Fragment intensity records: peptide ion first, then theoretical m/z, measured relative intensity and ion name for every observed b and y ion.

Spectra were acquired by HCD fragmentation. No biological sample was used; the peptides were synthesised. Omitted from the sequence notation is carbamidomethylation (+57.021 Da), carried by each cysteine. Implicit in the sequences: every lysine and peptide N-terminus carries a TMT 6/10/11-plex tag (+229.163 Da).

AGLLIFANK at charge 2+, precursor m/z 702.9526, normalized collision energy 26
{1104.698, 32} = y8
{1047.676, 20} = y7
{1029.629, 13} = b8
{934.592, 60} = y6
{915.586, 27} = b7
{844.549, 37} = b6
{821.508, 71} = y5
{708.424, 100} = y4
{697.481, 87} = b5
{584.397, 76} = b4
{561.356, 49} = y3
{490.319, 35} = y2
{471.313, 63} = b3
{376.276, 23} = y1
{358.229, 13} = b2
{301.207, 32} = b1

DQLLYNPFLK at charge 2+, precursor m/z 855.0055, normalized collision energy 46
{1010.587, 1} = y6
{976.530, 9} = b6
{862.487, 10} = b5
{847.524, 3} = y5
{733.481, 22} = y4
{699.424, 40} = b4
{636.428, 6} = y3
{586.340, 71} = b3
{489.360, 18} = y2
{473.256, 100} = b2
{376.276, 33} = y1
{345.197, 70} = b1

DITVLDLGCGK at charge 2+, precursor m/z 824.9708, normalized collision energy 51
{886.508, 4} = b6
{771.481, 2} = b5
{763.433, 2} = y5
{658.397, 6} = b4
{650.349, 3} = y4
{593.328, 3} = y3
{559.329, 26} = b3
{458.281, 25} = b2
{433.297, 5} = y2
{376.276, 5} = y1
{345.197, 100} = b1